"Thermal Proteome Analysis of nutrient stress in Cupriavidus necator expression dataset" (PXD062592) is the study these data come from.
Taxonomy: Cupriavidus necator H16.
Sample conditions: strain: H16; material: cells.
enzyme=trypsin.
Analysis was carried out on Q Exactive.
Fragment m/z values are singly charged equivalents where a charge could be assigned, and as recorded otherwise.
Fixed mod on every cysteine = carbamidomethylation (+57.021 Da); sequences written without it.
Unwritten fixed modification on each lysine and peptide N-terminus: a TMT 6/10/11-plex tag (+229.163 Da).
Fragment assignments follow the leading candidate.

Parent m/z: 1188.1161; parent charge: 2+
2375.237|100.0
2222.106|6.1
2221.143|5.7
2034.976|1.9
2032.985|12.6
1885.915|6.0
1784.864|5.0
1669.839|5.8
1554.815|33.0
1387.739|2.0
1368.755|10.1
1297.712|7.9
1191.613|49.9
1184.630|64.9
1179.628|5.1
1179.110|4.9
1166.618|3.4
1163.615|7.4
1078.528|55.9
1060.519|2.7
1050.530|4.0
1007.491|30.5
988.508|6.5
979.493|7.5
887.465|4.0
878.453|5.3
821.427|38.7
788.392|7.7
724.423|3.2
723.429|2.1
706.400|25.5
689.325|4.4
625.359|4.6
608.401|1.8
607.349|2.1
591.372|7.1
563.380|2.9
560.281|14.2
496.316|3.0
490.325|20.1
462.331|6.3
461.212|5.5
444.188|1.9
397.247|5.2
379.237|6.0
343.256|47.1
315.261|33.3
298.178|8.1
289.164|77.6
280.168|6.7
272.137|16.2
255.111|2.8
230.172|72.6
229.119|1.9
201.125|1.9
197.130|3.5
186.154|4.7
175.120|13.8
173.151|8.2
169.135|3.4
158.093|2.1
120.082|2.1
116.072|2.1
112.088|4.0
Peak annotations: 175.120 [y1], 289.164 [y2], 461.212 [y4], 560.281 [y5], 689.325 [y6], 788.392 [y7], 887.465 [y8], 988.508 [y9], 1184.630 [y11], 1297.712 [y12], 1368.755 [y13], 1554.815 [y15], 1669.839 [y16], 1784.864 [y17], 1885.915 [y18], 2032.985 [y19], 343.256 [b1], 490.325 [b2], 591.372 [b3], 706.400 [b4], 821.427 [b5], 878.453 [b6], 1007.491 [b7], 1078.528 [b8], 1191.613 [b9], 1387.739 [b11], 158.093 [y1-NH3], 272.137 [y2-NH3], 444.188 [y4-NH3], 1166.618 [y11-H2O], 1060.519 [b8-H2O], 315.261 [a1], 462.331 [a2], 563.380 [a3], 979.493 [a7], 1050.530 [a8], 1163.615 [a9], 1179.110 [p-H2O^2+], 2375.237 [p], 169.135 [int. PV-CO], 197.130 [int. PV], 201.125 [int. VT], 229.119 [int. VE], 280.168 [int. PVT-H2O], 298.178 [int. PVT], 397.247 [int. PVTV], 496.316 [int. PVTVV], 625.359 [int. PVTVVE], 112.088 [imm. R-NH3], 120.082 [imm. F], 230.172 [intact tag]
Best candidate: IFTDDGEAIPVTVVEVGDNR
Chance of being right: 99%
PTMs: only the fixed ones
Molecular formula: C101[13C]4H168N25[15N]O36
Theoretical neutral mass: 2374.2219 Da
Mass error: -1.8 ppm
Intensity explained: 94%
Backbone bonds with an ion: 17 of 19
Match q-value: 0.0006
From protein: Large ribosomal subunit protein uL3 (rplC, Q0K619)
Taxon: Cupriavidus necator
Order not shown by the fragments: P10-V11, G17-D18